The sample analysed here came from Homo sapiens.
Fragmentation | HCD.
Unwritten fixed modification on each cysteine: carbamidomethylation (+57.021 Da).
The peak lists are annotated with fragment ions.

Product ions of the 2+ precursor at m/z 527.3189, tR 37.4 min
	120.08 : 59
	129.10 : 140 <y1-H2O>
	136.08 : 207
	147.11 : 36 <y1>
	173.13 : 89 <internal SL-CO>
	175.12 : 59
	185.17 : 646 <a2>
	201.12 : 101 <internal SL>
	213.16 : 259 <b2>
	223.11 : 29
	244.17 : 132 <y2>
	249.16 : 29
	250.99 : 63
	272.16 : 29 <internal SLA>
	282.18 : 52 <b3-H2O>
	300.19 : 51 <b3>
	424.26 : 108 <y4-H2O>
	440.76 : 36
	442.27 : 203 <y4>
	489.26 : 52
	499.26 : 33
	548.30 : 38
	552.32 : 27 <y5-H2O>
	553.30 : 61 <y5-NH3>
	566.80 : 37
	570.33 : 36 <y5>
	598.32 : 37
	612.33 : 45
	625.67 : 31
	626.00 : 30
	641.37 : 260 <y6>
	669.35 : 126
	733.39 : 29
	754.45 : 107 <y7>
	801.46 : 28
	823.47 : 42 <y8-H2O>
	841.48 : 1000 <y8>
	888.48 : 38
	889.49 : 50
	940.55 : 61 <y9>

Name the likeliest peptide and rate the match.
* LVSLAQPTPK | confident, 99%

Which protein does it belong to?
Nuclear receptor subfamily 2 group E member 1 (NR2E1, Q9Y466), residues 156 to 165.

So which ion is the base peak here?
The peak at m/z 841.48 is the ion y8, which here means the last 8 residues (SLAQPTPK), charge 1+.

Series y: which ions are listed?
y1, y2, y4, y5, y6, y7, y8 and y9.